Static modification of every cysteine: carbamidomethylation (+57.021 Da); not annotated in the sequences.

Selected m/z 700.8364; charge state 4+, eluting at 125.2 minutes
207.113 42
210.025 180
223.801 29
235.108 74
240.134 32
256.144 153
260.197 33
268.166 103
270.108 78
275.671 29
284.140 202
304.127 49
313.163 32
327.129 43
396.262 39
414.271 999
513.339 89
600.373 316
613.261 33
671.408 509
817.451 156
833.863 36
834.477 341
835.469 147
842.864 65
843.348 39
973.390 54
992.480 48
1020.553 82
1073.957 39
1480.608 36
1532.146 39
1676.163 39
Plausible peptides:
* GPNGASAGVGAQHSQCFGPWYASVPGLK, probability 90%
Modified residues: only the fixed ones; Calculated monoisotopic mass: 2799.3187 Da; Error: -0.8 ppm; Protein match: Pyruvate dehydrogenase E1 component subunit beta (LtaPh_2518000, A0A640KP99); Organism: Leishmania tarentolae; Neutral mass: 2799.316 Da; Residues whose order the peaks leave open: G1-P19, P25-G26, L27-K28
Fragment assignments: 207.113 (internal-YA-CO); 235.108 (internal-YA); 256.144 (internal-PW-CO); 260.197 (y2+); 268.166 (internal-PGL); 284.140 (internal-PW); 396.262 (y4-H2O+); 414.271 (y4+); 513.339 (y5+); 600.373 (y6+); 671.408 (y7+); 817.451 (y8-NH3+); 833.863 (b18-NH3++); 834.477 (y8+); 1020.553 (y9+)

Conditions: Species in the dataset: Leishmania tarentolae and Trypanosoma cruzi cruzi. The protease used was trypsin. MS used: Q Exactive.